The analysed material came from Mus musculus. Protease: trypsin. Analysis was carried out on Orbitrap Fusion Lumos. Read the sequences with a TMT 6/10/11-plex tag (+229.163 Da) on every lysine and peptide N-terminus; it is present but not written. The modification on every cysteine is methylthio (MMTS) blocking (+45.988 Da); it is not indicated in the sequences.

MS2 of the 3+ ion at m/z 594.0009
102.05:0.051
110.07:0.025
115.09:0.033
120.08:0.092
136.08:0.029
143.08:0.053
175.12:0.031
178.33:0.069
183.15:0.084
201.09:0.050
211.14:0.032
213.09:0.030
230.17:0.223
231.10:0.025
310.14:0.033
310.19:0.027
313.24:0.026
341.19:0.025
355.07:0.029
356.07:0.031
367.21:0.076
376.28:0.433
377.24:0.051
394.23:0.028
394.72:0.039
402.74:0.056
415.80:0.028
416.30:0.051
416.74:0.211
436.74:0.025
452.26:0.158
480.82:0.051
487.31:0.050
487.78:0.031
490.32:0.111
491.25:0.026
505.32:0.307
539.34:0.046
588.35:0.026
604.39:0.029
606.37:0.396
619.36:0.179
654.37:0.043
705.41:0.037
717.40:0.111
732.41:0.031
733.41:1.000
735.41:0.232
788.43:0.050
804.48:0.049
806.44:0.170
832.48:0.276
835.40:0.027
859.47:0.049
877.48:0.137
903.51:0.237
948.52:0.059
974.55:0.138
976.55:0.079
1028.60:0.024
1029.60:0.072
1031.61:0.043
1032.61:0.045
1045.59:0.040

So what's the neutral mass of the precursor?
First m/z − 1.00728, then × 3: 1778.981 Da.

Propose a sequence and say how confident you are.
FLENVAAAETEK
Match probability: 99%

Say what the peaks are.
376.28 (y1), 505.32 (y2), 606.37 (y3), 735.41 (y4), 806.44 (y5), 877.48 (y6), 948.52 (y7), 377.24 (b1), 490.32 (b2), 619.36 (b3), 733.41 (b4), 832.48 (b5), 903.51 (b6), 974.55 (b7), 1045.59 (b8), 487.31 (y2-H2O), 588.35 (y3-H2O), 717.40 (y4-H2O), 788.43 (y5-H2O), 394.72 (y5-H2O^2), 859.47 (y6-H2O), 705.41 (a4), 804.48 (a5), 115.09 (int AA-CO), 143.08 (int AA), 201.09 (int AE), 213.09 (int ET-H2O), 231.10 (int ET), 102.05 (E immonium), 120.08 (F immonium), 230.17 (cleaved tag)

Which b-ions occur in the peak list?
b1, b2, b3, b4, b5, b6, b7 and b8.

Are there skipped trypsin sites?
Missed cleavages: none.

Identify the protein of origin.
FH1/FH2 domain-containing protein 1 (Fhod1, Q6P9Q4), residues 447 to 458.

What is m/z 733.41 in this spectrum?
The ion b4 gives the peak at m/z 733.41; it corresponds to the first 4 residues (FLEN), charge 1+.